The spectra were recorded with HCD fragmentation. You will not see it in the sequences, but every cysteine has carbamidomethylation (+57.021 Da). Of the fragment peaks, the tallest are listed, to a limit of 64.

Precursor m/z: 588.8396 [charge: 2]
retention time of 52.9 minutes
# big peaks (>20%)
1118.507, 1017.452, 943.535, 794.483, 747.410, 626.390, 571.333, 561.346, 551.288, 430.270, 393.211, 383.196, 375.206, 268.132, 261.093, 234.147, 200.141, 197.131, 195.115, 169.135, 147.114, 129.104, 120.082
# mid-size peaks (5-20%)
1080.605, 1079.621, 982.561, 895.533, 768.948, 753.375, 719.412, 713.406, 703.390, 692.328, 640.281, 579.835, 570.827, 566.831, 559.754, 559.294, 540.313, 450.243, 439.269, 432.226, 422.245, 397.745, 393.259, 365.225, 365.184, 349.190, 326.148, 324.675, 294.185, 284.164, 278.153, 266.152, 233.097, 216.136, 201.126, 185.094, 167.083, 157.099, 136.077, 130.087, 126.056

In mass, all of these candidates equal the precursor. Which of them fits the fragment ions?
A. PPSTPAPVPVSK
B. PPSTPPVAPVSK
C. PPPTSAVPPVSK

PPSTPAPVPVSK (A).

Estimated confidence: secure
Peak labels:
147.114: y1
234.147: y2
430.270: y4
626.390: y6
794.483: y8
397.745: y8++
895.533: y9
982.561: y10
1079.621: y11
540.313: y11++
195.115: b2
383.196: b4
551.288: b6
747.410: b8
943.535: b10
129.104: y1-H2O
130.087: y1-NH3
216.136: y2-H2O
439.269: y9-H2O++
365.184: b4-H2O
719.412: a8
579.835: prec-H2O++
266.152: int(PAP)
284.164: int(PVS)
294.185: int(PVP)
365.225: int(PAPV)
561.346: int(PAPVPV)